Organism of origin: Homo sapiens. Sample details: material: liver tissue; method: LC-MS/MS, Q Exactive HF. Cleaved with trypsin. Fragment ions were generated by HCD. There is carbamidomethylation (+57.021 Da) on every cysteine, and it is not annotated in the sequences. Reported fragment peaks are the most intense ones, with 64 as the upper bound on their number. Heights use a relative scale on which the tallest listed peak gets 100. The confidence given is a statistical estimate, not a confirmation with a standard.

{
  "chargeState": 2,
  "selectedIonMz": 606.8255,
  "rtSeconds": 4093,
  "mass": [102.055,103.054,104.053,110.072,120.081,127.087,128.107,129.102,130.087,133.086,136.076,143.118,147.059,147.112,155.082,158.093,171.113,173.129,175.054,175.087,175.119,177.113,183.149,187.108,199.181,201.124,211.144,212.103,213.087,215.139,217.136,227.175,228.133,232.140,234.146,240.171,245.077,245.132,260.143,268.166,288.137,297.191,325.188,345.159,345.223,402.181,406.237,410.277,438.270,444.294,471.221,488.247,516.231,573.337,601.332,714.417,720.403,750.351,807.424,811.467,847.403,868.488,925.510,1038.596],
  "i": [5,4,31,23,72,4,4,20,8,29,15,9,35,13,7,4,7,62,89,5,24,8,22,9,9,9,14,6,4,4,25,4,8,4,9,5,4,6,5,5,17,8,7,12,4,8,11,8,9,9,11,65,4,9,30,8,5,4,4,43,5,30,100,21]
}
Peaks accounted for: 102.055 (imm E) | 104.053 (imm M) | 127.087 (int GP-28) | 143.118 (int IG-28) | 147.059 (a1) | 155.082 (int GP) | 158.093 (y1-17) | 171.113 (int IG) | 175.054 (b1) | 175.119 (y1) | 183.149 (int PI-28) | 199.181 (int IL-28) | 211.144 (int PI) | 212.103 (int GGP) | 227.175 (int IL) | 228.133 (int IGG) | 260.143 (a2) | 268.166 (int GPI) | 288.137 (b2) | 325.188 (int IGGP) | 345.159 (b3) | 402.181 (b4) | 406.237 (y7(2+)) | 471.221 (y4-17) | 488.247 (y4) | 601.332 (y5) | 714.417 (y6) | 811.467 (y7) | 868.488 (y8) | 925.510 (y9) | 1038.596 (y10)
What it could be:
* [Carbamyl]-MIGGPILPSER (99%)
Modified residues: carbamylation on the N-terminus; Cleavages seen: 8 of 10; Source protein: Alpha-aminoadipic semialdehyde dehydrogenase (ALDH7A1, P49419); Species: Homo sapiens; Order not fixed by the main ion series: P8-E10